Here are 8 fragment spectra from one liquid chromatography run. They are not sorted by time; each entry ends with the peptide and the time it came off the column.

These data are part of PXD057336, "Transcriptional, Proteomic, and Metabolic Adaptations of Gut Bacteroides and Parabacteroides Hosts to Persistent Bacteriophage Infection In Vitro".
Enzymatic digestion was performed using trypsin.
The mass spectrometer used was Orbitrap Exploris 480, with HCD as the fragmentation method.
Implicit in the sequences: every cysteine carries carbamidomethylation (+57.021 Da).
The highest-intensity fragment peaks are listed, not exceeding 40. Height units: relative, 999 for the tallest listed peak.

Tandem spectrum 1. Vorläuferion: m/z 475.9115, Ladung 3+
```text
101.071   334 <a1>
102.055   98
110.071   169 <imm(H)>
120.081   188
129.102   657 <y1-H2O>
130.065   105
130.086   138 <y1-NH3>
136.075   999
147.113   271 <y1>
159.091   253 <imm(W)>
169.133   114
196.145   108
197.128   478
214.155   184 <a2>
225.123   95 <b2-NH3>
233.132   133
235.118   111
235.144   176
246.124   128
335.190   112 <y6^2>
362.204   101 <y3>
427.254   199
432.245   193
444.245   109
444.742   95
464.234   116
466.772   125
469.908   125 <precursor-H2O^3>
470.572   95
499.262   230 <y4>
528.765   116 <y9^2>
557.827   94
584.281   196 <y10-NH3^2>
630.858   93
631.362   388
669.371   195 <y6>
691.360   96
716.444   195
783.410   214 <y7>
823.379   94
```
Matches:
  QLQSWNGLHNTK	99%
RT (min): 43.9

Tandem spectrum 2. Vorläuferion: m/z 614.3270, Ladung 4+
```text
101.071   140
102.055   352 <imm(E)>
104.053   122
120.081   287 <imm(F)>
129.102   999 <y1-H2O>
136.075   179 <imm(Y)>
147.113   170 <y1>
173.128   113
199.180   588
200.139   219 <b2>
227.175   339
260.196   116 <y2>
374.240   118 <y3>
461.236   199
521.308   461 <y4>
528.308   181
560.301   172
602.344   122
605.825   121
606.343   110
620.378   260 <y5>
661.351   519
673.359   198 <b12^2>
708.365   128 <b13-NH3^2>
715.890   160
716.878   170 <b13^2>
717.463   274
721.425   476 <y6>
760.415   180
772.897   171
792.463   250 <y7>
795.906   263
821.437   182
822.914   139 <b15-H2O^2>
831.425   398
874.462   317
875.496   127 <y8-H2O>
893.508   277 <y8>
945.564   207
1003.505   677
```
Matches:
  AKVDNYKELGLNSETATVFNLK	99%
RT (min): 75.2

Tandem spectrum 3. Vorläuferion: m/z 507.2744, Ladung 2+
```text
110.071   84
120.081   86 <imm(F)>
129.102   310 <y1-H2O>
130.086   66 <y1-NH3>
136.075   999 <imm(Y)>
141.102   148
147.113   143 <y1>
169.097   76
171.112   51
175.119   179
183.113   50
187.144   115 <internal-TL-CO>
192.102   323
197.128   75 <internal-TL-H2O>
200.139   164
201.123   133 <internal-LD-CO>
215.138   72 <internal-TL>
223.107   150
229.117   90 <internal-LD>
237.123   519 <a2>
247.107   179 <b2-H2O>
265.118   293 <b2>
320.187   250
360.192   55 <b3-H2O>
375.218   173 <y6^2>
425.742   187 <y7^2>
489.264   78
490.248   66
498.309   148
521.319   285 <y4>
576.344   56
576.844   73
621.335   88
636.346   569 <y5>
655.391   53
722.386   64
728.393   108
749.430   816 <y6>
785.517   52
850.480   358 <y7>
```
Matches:
  YTLDAFRK	99%
RT (min): 49.2

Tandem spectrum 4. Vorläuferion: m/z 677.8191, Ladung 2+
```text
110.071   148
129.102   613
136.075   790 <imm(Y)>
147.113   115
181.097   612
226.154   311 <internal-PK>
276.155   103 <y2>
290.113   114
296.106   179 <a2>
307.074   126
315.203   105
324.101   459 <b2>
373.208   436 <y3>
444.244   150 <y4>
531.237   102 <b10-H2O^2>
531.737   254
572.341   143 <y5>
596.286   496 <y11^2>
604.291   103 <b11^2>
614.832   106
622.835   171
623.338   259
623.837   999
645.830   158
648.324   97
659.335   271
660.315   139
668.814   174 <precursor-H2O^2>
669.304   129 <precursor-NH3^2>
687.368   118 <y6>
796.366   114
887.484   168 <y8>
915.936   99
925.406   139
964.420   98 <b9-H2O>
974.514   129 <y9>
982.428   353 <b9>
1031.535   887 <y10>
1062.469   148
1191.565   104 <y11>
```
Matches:
  YCGSSLDKAPKE	99%
RT (min): 36.5

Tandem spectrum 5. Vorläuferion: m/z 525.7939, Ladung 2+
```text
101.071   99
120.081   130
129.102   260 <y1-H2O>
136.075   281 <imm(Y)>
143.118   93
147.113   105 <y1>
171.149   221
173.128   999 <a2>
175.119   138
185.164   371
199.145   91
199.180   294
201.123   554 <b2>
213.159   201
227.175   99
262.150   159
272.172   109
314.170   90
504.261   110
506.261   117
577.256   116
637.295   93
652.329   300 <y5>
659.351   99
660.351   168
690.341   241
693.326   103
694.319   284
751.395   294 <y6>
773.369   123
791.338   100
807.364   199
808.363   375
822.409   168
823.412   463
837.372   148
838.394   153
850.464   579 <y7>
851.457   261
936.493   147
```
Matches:
  TVVVYDNLK	99%
RT (min): 54.2

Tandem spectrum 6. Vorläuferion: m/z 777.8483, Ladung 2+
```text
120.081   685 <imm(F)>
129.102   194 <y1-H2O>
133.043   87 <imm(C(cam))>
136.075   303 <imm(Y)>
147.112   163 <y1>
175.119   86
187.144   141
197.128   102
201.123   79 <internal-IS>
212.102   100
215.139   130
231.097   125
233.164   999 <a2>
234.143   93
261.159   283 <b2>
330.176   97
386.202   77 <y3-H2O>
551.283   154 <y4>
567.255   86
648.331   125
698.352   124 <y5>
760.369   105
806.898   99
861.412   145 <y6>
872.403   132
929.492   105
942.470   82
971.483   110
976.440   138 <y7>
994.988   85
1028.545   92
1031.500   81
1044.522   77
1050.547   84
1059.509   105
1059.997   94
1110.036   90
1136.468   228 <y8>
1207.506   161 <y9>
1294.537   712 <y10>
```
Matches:
  FISACDYFFEQK	99%
RT (min): 84.8

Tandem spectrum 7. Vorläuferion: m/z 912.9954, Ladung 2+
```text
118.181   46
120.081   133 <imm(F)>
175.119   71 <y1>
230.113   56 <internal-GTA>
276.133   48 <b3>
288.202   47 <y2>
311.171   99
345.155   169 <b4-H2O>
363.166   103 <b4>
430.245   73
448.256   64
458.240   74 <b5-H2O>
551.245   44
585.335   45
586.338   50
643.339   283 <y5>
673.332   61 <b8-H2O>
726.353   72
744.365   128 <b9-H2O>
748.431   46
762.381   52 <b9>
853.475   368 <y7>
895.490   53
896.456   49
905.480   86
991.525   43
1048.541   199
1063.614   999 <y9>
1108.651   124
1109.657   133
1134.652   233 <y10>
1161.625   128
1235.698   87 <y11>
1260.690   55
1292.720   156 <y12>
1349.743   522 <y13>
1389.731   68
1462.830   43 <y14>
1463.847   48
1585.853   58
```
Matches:
  AGFSIGGTAPLPLPEEIR	99%
RT (min): 101.2

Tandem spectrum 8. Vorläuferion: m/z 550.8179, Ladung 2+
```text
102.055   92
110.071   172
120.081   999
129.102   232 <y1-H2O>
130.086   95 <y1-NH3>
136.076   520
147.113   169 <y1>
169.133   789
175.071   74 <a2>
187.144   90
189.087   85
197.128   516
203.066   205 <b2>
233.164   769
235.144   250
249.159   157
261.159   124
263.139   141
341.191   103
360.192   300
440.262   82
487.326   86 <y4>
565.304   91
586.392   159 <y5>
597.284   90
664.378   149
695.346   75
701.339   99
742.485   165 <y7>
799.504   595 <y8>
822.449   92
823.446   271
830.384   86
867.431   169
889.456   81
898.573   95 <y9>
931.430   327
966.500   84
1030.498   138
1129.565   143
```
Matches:
  SDVGGVVLNIK	99%
Looks chimeric with: FIPVYVTENM(ox)VGHK/3 at m/z 550.62, with 261.16 is b2, 341.19 is y3, 440.26 is y4, 701.34 is y6, 830.38 is y7, 931.43 is y8, 1030.50 is y9
RT (min): 66.6